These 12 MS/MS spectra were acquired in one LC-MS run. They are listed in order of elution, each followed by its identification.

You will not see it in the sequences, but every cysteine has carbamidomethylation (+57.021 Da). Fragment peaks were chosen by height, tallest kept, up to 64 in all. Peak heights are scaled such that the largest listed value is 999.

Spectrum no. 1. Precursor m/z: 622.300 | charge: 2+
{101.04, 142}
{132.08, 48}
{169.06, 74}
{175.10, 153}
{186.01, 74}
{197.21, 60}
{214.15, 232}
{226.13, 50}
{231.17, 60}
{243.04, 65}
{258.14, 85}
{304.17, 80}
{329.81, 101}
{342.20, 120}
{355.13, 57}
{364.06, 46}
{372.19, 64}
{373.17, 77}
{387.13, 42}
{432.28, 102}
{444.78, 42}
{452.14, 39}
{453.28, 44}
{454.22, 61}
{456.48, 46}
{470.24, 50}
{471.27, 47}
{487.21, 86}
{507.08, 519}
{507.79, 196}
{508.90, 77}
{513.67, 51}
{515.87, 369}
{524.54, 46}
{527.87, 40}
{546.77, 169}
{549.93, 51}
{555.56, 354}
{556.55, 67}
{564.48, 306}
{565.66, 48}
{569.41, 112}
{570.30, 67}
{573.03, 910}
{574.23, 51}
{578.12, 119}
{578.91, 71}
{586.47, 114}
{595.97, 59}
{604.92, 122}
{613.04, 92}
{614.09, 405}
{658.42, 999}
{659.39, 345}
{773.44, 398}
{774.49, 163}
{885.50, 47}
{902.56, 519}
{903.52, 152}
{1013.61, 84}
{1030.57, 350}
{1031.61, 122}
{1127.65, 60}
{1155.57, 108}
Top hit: VNQEDPEKER (0.99)
Taxon: Toxoplasma gondii
Marked peaks:
658.42	y(5)
573.03	y(9)^2+
902.56	y(7)
773.44	y(6)
515.87	y(8)^2+
1030.57	y(8)
659.39	y(5) M+1
214.15	b(2)
774.49	y(6) M+1
175.10	y(1)
903.52	y(7) M+1
1031.61	y(8) M+1
342.20	b(3)
432.28	y(3)
329.81	y(5)^2+
304.17	y(2)
454.22	b(4)-17
197.21	b(2)-17
885.50	y(7)-17
453.28	b(4)-18

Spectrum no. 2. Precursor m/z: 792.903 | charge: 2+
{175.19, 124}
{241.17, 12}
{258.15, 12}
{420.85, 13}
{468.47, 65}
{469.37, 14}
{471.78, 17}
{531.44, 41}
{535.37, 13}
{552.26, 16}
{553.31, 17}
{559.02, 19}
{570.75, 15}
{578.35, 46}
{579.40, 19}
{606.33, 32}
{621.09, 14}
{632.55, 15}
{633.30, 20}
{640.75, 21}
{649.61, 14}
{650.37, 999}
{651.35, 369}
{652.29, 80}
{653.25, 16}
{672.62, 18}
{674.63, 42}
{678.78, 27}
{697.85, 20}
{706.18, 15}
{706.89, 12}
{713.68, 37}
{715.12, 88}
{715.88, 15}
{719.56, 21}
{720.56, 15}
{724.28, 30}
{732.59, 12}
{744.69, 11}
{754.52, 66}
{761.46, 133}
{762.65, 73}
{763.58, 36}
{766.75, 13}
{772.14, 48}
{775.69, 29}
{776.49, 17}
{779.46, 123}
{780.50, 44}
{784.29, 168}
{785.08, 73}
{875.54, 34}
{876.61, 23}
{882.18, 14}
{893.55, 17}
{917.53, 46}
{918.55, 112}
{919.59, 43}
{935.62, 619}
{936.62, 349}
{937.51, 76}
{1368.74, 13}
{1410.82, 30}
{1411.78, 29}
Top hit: TRYNDPPPQGAGRR (0.90)
Taxon: Toxoplasma gondii
Marked peaks:
650.37	b(5)
935.62	y(9)
651.35	b(5) M+1
936.62	y(9) M+1
784.29	precursor-18^2+
175.19	y(1)
918.55	y(9)-17
468.47	y(9)^2+
917.53	y(9)-18
919.59	y(9)-17 M+1
1410.82	b(13)
1411.78	b(13) M+1
719.56	a(6)

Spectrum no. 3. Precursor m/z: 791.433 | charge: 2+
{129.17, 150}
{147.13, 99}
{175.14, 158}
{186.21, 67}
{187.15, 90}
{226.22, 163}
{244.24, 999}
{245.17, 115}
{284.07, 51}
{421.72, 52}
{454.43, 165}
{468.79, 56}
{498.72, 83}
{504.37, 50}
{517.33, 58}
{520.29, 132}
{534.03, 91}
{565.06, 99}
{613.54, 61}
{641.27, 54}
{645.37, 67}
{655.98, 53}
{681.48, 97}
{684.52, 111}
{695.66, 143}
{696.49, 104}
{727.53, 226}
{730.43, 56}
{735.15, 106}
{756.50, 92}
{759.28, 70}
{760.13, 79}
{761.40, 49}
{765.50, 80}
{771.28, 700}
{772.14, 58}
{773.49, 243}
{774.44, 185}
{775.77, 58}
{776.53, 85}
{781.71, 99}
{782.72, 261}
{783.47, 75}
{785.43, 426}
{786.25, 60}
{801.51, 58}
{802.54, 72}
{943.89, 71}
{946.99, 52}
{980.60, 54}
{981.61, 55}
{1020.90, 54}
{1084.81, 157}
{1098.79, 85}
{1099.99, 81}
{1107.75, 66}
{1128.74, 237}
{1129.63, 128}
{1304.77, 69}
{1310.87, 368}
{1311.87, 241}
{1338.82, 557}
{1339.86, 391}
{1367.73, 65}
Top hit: LTSSQQRPTEPLPK (0.99)
Taxon: Toxoplasma gondii
Marked peaks:
244.24	y(2)
1338.82	b(12)
1339.86	b(12) M+1
782.72	precursor-18^2+
773.49	a(7)
1128.74	b(10)
454.43	y(4)
226.22	y(2)-18
129.17	y(1)-18
1129.63	b(10) M+1
684.52	y(6)
735.15	y(13)^2+
147.13	y(1)
781.71	y(7)
565.06	b(10)^2+
187.15	a(2)
783.47	b(7)-18
645.37	b(6)
1367.73	y(12)
613.54	b(11)^2+
801.51	b(7)
517.33	b(5)
981.61	b(9)-18

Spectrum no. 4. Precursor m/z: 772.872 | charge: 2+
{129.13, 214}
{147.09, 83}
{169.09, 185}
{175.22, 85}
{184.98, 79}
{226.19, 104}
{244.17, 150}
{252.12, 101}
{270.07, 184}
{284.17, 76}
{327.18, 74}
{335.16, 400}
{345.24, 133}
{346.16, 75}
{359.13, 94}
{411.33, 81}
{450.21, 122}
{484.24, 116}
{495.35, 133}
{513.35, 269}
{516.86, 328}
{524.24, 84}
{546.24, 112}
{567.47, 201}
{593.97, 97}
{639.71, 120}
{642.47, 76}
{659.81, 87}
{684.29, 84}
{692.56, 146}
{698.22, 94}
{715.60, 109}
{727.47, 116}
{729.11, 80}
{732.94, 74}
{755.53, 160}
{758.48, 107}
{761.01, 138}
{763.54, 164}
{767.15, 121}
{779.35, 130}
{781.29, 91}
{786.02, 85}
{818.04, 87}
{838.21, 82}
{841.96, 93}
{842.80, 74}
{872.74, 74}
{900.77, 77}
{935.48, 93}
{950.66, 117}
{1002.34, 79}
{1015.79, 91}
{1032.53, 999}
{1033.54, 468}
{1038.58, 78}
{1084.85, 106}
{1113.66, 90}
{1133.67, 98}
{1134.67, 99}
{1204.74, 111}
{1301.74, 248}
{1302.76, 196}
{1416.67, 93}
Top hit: KDPATPGVTLDDCR (0.99)
Taxon: Toxoplasma gondii
Marked peaks:
1032.53	y(9)
1033.54	y(9) M+1
335.16	y(2)
516.86	y(9)^2+
513.35	b(5)
1301.74	y(12)
567.47	y(10)^2+
1302.76	y(12) M+1
244.17	b(2)
495.35	b(5)-18
779.35	y(6)
450.21	y(3)
1204.74	y(11)
226.19	b(2)-18
1133.67	y(10)
593.97	y(11)-18^2+
1416.67	y(13)
935.48	y(8)
175.22	y(1)
642.47	y(12)-18^2+

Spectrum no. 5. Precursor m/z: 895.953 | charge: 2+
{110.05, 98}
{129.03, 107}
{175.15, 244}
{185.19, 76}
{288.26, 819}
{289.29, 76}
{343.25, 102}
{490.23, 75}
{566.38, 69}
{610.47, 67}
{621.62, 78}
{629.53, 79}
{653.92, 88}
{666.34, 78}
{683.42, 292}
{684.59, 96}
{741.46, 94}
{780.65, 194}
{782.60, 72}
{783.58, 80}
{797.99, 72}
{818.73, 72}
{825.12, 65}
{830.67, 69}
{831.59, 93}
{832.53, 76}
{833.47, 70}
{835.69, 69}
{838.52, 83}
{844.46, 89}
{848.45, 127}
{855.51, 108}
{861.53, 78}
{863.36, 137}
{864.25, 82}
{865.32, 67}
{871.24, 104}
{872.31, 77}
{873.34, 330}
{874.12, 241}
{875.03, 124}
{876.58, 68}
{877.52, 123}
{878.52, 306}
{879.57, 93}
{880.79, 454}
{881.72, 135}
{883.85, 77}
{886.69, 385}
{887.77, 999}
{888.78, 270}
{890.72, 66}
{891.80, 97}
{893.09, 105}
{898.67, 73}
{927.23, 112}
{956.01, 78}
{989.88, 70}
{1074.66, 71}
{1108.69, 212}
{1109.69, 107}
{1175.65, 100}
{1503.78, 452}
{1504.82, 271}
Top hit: RGEKPDALAFSESDLR (0.90)
Taxon: Toxoplasma gondii
Marked peaks:
288.26	y(2)
1503.78	b(14)
886.69	precursor-18^2+
683.42	b(6)
1504.82	b(14) M+1
175.15	y(1)
1108.69	y(10)
780.65	y(14)-18^2+
1109.69	y(10) M+1
129.03	a(1)
343.25	b(3)
684.59	b(6) M+1
666.34	b(6)-17
490.23	y(4)

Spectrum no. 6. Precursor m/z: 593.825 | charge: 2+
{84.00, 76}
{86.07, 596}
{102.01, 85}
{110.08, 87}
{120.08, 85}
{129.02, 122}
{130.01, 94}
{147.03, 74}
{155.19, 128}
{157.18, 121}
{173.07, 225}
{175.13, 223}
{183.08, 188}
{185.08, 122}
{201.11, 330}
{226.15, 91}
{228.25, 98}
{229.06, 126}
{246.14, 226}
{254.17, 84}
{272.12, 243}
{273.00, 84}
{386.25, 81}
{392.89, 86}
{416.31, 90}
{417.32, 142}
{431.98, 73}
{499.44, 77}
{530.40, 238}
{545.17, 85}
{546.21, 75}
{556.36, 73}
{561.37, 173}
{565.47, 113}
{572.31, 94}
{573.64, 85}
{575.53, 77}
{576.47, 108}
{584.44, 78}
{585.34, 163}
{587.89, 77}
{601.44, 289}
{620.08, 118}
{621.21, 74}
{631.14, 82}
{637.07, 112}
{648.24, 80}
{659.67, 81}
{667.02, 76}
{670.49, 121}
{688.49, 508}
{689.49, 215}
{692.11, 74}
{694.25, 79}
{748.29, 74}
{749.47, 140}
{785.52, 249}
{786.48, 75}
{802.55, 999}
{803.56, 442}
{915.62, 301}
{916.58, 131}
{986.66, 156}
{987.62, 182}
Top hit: EAALNSALLER (0.99)
Taxon: Toxoplasma gondii
Marked peaks:
802.55	y(7)
86.07	immonium L/I
688.49	y(6)
803.56	y(7) M+1
201.11	b(2)
915.62	y(8)
601.44	y(5)
785.52	y(7)-17
272.12	b(3)
530.40	y(4)
173.07	a(2)
175.13	y(1)
689.49	y(6) M+1
183.08	b(2)-18
986.66	y(9)
417.32	y(3)
916.58	y(8) M+1
157.18	y(1)-18
670.49	y(6)-18
254.17	b(3)-18
584.44	y(5)-17
499.44	b(5)
786.48	y(7)-17 M+1

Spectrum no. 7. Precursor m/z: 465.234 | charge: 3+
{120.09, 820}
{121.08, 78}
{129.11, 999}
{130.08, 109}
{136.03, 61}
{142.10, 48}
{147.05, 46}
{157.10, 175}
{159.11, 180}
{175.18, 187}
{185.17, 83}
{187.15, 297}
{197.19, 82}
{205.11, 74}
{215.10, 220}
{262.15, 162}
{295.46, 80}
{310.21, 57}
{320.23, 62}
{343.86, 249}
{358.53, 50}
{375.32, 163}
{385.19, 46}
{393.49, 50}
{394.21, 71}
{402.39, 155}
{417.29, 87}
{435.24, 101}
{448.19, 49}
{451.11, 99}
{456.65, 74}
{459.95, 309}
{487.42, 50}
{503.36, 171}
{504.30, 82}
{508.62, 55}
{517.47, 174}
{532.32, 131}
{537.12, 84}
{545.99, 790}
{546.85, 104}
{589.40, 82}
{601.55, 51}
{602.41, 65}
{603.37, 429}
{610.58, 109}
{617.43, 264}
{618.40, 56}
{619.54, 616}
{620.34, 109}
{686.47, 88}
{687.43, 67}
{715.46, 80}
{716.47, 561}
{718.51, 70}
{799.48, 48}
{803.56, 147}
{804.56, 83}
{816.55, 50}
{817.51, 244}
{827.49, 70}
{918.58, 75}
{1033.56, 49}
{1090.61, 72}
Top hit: GVFGDDWNKISR (0.99)
Taxon: Toxoplasma gondii
Marked peaks:
129.11	a(2)
120.09	immonium F
545.99	y(9)^2+
619.54	y(10)^2+
459.95	y(7)^2+
617.43	y(5)
175.18	y(1)
159.11	immonium W
157.10	b(2)
517.47	y(8)^2+
503.36	y(4)
375.32	y(3)
262.15	y(2)
402.39	y(6)^2+
803.56	y(6)
610.58	b(11)^2+ or y(10)-18^2+
804.56	y(6) M+1
918.58	y(7)
1090.61	y(9)
618.40	y(5) M+1
1033.56	y(8)

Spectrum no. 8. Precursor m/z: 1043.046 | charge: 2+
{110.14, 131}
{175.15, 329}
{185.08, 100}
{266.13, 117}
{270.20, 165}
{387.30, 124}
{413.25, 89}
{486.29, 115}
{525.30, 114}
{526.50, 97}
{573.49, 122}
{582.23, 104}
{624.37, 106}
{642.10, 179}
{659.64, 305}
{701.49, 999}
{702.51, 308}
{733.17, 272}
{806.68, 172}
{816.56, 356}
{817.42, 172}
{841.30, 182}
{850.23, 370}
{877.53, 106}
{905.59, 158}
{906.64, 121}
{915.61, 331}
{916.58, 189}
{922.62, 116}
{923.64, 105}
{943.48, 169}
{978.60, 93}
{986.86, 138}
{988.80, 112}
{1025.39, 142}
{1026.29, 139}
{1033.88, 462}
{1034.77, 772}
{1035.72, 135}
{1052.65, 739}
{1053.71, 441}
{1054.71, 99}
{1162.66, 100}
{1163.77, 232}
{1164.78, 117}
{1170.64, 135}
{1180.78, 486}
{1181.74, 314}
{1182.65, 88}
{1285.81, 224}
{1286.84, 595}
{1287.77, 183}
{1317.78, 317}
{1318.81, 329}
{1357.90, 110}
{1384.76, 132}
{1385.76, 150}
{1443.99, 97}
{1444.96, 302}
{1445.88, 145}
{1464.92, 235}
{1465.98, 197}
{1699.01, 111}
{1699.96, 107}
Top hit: LSSVSFFHQHVDGASVLVR (0.99)
Marked peaks:
701.49	y(7)
1052.65	y(10)
1180.78	y(11)
1033.88	precursor-18^2+
1053.71	y(10) M+1
850.23	y(15)^2+ or b(16)^2+
816.56	y(8)
915.61	y(9)
1318.81	y(12) M+1
175.15	y(1)
1317.78	y(12)
1181.74	y(11) M+1
702.51	y(7) M+1
659.64	y(12)^2+
733.17	y(13)^2+
1464.92	y(13)
1163.77	y(11)-17
1465.98	y(13) M+1
916.58	y(9) M+1
817.42	y(8) M+1
806.68	y(14)^2+
270.20	b(3)-18
905.59	b(8)
986.86	y(18)^2+
1170.64	b(10)
1384.76	b(12)
110.14	immonium H
387.30	b(4) or y(3)
573.49	y(5)
1164.78	y(11)-17 M+1
486.29	y(4)
1699.01	y(15)
1699.96	y(15) M+1
877.53	a(8)
1162.66	y(11)-18

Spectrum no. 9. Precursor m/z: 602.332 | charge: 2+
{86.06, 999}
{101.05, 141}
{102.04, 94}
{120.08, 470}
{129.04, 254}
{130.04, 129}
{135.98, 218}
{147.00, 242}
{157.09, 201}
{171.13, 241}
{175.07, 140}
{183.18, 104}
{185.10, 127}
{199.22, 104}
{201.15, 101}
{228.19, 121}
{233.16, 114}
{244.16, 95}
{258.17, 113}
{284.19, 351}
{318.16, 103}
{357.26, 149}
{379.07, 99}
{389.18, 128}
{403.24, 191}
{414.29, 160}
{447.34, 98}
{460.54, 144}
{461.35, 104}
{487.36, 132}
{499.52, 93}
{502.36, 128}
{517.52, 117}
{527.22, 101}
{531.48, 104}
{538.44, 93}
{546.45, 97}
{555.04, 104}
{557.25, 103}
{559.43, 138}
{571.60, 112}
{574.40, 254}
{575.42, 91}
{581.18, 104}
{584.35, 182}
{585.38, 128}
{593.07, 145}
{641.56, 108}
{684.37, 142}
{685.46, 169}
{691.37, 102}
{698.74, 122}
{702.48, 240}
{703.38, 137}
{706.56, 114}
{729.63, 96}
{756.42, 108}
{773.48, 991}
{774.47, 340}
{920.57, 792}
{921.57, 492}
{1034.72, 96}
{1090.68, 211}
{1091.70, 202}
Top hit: LGLFAQCGPLK (0.99)
Taxon: Toxoplasma gondii
Marked peaks:
773.48	y(7)
920.57	y(8)
921.57	y(8) M+1
120.08	immonium F
284.19	b(3)
774.47	y(7) M+1
574.40	y(5)
147.00	y(1)
171.13	b(2)
702.48	y(6)
1090.68	y(10)
403.24	a(4)
414.29	y(4)
357.26	y(3)
703.38	y(6) M+1
502.36	b(5)
517.52	y(9)^2+
756.42	y(7)-17
575.42	y(5) M+1

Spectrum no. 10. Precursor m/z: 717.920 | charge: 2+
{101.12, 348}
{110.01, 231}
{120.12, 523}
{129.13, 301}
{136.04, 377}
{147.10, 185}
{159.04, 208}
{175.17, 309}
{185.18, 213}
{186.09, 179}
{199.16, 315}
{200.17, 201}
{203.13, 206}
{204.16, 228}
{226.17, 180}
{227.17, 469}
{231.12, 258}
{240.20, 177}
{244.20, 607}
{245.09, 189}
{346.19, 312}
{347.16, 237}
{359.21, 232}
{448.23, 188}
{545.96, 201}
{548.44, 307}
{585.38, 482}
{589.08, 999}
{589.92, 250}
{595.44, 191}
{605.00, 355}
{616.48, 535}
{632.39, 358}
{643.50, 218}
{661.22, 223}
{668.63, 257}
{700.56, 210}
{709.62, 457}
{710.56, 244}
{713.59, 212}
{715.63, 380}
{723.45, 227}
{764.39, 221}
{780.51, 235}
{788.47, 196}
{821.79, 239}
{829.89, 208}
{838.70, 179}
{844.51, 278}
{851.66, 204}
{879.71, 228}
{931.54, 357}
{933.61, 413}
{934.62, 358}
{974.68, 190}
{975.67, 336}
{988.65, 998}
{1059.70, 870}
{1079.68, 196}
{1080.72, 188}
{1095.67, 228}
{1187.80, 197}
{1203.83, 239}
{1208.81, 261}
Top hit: ILLDEAHGLGVLGK (0.99)
Taxon: Toxoplasma gondii
Marked peaks:
616.48	b(12)^2+
227.17	b(2)
605.00	y(12)^2+
199.16	a(2)
548.44	y(11)^2+
129.13	y(1)-18
1208.81	y(12)
780.51	y(8)
110.01	immonium H
1095.67	y(11)
204.16	y(2)
643.50	y(7)
851.66	y(9)
147.10	y(1)

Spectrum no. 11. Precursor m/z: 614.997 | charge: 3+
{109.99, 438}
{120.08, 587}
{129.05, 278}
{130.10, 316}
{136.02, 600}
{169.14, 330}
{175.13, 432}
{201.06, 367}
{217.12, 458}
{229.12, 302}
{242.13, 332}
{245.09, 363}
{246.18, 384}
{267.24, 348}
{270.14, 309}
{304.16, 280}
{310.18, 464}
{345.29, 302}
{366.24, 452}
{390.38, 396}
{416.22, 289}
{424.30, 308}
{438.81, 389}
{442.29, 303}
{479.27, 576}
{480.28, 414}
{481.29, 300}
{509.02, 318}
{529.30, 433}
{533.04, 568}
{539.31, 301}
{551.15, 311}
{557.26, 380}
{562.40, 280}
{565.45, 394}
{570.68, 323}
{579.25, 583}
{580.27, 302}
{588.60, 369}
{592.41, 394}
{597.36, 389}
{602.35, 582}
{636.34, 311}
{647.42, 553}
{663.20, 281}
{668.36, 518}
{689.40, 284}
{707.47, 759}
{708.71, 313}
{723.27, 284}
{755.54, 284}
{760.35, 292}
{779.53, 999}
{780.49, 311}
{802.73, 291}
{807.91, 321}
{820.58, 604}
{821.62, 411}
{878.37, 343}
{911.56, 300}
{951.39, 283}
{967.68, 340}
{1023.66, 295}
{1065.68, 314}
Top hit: HEVLQGDPFLQVAVYK (0.99)
Taxon: Toxoplasma gondii
Marked peaks:
707.47	y(6)
820.58	y(7)
136.02	immonium Y
120.08	immonium F
579.25	y(5)
479.27	b(4)
533.04	y(9)^2+
310.18	y(2)
366.24	b(3)
480.28	y(4)
821.62	y(7) M+1
390.38	b(7)^2+
438.81	b(8)^2+
267.24	b(2)
967.68	y(8)
1023.66	b(9)
689.40	y(6)-18
562.40	y(5)-17
304.16	b(5)^2+
129.05	y(1)-18

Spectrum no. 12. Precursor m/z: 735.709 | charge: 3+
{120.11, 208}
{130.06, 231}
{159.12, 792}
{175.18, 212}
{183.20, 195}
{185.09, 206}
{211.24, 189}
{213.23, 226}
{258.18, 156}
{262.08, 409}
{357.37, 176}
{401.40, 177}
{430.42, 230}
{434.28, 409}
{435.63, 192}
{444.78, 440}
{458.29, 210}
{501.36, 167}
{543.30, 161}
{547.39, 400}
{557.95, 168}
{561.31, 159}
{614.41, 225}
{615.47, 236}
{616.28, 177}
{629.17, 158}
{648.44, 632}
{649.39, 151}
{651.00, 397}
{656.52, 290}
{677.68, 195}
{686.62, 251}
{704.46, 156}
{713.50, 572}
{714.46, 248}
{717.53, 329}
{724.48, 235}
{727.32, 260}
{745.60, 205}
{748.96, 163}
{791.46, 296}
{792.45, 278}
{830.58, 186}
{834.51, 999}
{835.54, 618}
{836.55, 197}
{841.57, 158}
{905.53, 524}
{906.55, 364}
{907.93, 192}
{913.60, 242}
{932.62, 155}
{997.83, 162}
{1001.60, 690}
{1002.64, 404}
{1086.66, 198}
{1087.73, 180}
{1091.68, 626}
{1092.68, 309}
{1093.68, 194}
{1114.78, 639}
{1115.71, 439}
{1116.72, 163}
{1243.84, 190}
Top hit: FREAGTEPLIWAWTLGDSR (0.99)
Taxon: Toxoplasma gondii
Marked peaks:
834.51	y(7)
159.12	immonium W
1001.60	b(9)
1114.78	b(10)
648.44	y(6)
1091.68	y(9)
835.54	y(7) M+1
905.53	y(8)
444.78	b(8)^2+
1115.71	b(10) M+1
434.28	y(4)
262.08	y(2)
1002.64	b(9) M+1
547.39	y(5)
651.00	b(11)^2+
906.55	y(8) M+1
1092.68	y(9) M+1
791.46	b(7)
686.62	b(12)^2+
175.18	y(1)
120.11	immonium F
677.68	b(12)-18^2+
557.95	b(10)^2+
501.36	b(9)^2+
543.30	b(5)-18
561.31	b(5)
649.39	y(6) M+1

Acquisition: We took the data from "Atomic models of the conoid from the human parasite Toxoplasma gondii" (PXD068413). Sample species: Toxoplasma gondii. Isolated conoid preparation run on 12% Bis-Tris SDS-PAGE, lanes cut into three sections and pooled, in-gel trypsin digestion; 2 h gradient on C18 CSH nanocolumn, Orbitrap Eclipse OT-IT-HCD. The proteins had been digested by trypsin. Source instrument: Orbitrap Eclipse. Fragments were measured at unit resolution, so match them within 0.5 m/z.